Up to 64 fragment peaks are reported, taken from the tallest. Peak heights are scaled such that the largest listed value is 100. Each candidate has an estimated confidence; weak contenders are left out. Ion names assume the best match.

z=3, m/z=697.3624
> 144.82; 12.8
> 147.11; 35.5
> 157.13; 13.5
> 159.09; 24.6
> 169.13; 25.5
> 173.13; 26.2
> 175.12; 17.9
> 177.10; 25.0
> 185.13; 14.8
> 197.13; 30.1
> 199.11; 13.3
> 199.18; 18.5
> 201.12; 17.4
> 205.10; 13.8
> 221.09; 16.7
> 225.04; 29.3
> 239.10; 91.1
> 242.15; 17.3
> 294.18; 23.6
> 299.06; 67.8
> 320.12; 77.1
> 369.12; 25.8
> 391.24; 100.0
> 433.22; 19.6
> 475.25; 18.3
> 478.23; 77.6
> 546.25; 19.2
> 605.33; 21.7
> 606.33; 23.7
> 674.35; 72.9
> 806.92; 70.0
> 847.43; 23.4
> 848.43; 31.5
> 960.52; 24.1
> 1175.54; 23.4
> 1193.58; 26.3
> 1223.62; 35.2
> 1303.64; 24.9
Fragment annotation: 147.11 [y1], 159.09 [immonium W], 294.18 [y2], 391.24 [y3], 478.23 [b4], 674.35 [b6], 806.92 [y13^2], 1303.64 [y10]
Best candidate: KFSDPVIQSDMKHWPFK (fairly confident)
PTMs: none
Molecular formula: C98H144N24O25S
Mass error: +9.5 ppm
Explained intensity: 34%
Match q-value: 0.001
Protein match: Heat shock cognate 70 kDa protein 2 (hspE-1, Q557E0)
Species: Dictyostelium discoideum
Neutral mass: 2089.065 Da

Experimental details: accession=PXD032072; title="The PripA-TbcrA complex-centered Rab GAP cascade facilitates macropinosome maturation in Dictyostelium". The sample is from Dictyostelium discoideum. Protease used: trypsin. Peptides were fragmented with HCD and the spectra were recorded on Q Exactive.